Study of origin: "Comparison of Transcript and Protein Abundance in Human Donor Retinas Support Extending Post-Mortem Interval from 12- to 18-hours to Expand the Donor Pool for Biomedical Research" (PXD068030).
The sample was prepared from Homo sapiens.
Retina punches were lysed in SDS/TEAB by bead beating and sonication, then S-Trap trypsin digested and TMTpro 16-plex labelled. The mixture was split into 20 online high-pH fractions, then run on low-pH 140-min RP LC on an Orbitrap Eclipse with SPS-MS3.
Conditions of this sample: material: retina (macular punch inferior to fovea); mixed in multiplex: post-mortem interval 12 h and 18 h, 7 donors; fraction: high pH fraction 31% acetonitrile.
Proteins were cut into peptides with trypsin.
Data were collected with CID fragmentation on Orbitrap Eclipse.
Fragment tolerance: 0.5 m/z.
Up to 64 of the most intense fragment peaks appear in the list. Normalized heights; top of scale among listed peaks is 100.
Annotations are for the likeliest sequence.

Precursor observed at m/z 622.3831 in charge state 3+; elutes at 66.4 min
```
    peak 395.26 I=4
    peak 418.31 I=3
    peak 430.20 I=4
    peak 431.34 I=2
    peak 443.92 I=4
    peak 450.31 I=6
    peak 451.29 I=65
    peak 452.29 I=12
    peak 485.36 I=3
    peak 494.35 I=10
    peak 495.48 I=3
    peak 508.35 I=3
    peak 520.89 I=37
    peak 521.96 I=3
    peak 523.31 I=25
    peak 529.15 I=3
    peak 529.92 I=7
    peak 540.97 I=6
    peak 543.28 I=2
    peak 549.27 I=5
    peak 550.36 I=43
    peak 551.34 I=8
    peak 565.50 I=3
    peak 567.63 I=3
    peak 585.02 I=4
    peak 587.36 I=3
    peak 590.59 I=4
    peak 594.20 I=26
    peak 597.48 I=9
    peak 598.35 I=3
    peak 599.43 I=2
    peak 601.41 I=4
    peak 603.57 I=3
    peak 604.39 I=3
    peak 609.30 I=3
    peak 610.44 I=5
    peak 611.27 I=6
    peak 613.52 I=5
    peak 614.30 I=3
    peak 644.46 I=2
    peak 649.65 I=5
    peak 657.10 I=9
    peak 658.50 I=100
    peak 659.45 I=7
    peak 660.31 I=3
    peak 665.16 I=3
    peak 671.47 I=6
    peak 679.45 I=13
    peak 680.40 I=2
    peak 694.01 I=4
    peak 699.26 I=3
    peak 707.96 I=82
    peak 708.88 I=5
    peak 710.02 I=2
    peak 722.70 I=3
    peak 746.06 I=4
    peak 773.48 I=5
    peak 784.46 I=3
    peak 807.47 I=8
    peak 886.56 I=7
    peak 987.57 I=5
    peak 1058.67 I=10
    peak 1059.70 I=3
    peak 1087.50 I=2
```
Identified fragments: 451.29 (y1); 550.36 (y2); 679.45 (y3); 807.47 (y4); 418.31 (b1); 773.48 (b5); 886.56 (b6); 987.57 (b7); 494.35 (b7 2+); 1058.67 (b8); 594.20 (b9 2+); 658.50 (b10 2+); 707.96 (b11 2+); 520.89 (b8-H2O 2+); 452.29 (y1 M+1); 551.34 (y2 M+1); 680.40 (y3 M+1); 1059.70 (b8 M+1)
Leading candidate: [TMTpro]-LGIGQLTAQEVK[TMTpro] 99%
PTMs: a TMTpro tag on the N-terminus and a TMTpro tag on K12
Chemical formula: C71[13C]14H147N17[15N]4O24
Precursor mass error: -0.2 ppm
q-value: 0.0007
Precursor neutral mass: 1864.127 Da